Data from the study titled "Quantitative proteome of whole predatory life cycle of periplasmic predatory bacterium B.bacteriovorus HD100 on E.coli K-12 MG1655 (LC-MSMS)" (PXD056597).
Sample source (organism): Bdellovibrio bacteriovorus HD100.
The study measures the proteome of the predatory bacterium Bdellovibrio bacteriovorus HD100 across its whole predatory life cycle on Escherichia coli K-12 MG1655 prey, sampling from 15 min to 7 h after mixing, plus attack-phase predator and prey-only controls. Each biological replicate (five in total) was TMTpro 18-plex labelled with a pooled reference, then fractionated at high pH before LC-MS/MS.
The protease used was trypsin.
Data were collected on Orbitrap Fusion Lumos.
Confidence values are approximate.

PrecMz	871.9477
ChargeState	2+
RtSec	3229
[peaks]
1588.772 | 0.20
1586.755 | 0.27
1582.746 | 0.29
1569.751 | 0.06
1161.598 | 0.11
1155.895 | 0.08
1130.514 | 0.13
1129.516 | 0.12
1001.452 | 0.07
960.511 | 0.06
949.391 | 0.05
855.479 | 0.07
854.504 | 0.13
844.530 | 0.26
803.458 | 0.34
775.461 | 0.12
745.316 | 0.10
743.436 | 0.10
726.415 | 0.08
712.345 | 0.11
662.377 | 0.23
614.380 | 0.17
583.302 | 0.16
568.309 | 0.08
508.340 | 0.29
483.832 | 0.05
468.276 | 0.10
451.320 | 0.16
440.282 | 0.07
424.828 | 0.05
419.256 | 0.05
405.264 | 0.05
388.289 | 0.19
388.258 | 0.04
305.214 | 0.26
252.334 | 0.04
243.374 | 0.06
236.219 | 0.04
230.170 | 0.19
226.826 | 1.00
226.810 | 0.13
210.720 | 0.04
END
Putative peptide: (tmtpro)-YDEASMQYK(tmtpro) (secure)
Molecular formula: C65[13C]14H121N13[15N]4O24S
Monoisotopic mass: 1741.8842 Da
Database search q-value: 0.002
Species: Bdellovibrio bacteriovorus
Ions assigned: {"tag ion": 305.214, "y2": 614.380, "b2": 583.302, "y1": 451.320, "b7 isotope": 1130.514, "b7": 1129.516, "b3": 712.345, "b1": 468.276, "a1": 440.282, "b6": 1001.452, "y5": 960.511}